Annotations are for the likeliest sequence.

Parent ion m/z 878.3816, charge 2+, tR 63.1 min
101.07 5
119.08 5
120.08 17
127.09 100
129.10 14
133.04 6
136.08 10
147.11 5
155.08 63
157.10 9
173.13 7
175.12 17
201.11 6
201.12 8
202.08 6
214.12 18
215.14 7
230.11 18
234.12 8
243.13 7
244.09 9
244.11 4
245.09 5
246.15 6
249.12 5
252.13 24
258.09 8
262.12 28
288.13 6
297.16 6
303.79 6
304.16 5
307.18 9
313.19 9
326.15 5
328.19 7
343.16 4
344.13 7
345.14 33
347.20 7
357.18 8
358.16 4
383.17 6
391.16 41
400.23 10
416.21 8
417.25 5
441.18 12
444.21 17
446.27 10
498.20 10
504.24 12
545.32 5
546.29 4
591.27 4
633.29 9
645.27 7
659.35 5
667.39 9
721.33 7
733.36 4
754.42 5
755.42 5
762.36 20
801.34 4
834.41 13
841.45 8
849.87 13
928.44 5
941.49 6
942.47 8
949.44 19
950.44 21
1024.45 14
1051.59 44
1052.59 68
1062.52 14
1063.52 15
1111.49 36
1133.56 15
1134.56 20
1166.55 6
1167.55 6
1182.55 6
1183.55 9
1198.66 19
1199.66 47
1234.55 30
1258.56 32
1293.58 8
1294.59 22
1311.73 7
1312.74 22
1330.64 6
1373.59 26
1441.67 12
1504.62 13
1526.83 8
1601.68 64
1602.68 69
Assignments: 175.12 y1 +R; 304.16 y2 +E; 417.25 y3 +L; 546.29 y4 +E; 762.36 y6 +SE; 1024.45 y8 +FD; 1111.49 y9 +S; 1258.56 y10 +F; 1373.59 y11 +D; 1504.62 y12 +M; 1601.68 y13 +P; 801.34 y13^2; 849.87 y14^2 +P; 155.08 b2 +GP; 252.13 b3 +P; 383.17 b4 +M; 498.20 b5 +D; 645.27 b6 +F; 234.12 b3-H2O; 127.09 a2; 326.15 int(PPM); 344.13 int(PMD); 441.18 int(PPMD); 120.08 imm(F); 1602.68 y13+i
Ranked matches:
1. GPPMDFSFDSEELER [confident, 99%]
PTMs: none; Mass error: +1.6 ppm; Bonds covered: 12 of 14

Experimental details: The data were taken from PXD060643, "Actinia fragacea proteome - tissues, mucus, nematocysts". Sampled organism(s): Actinia fragacea. Conditions of this sample: extract: SDT buffer protein extract, trypsin digest. Proteins were digested with trypsin. The instrument was Q Exactive HF, and the fragmentation method was HCD.